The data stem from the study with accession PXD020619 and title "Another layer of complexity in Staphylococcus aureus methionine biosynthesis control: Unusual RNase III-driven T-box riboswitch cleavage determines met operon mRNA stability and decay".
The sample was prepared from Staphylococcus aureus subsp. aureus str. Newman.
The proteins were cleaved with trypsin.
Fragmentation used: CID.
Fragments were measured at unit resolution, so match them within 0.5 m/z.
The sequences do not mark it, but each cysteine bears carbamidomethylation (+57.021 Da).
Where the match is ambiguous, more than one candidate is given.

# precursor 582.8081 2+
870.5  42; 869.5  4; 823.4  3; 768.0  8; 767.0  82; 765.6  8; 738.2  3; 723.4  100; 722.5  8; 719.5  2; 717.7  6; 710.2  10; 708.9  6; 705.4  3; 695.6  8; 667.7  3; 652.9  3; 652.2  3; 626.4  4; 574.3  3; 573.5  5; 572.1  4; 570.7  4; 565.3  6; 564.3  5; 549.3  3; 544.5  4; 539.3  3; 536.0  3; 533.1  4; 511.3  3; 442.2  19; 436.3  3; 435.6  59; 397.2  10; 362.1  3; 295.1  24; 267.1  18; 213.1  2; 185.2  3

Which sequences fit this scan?
FFFPDVQVR(+10.01)
ID confidence: 0.99

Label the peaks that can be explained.
  185.2 y1
  267.1 a2
  295.1 b2
  435.6 y7^2+
  442.2 b3
  539.3 b4
  626.4 y5
  705.4 y6-H2O
  723.4 y6
  870.5 y7

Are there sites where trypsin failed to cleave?
Missed cleavages: none.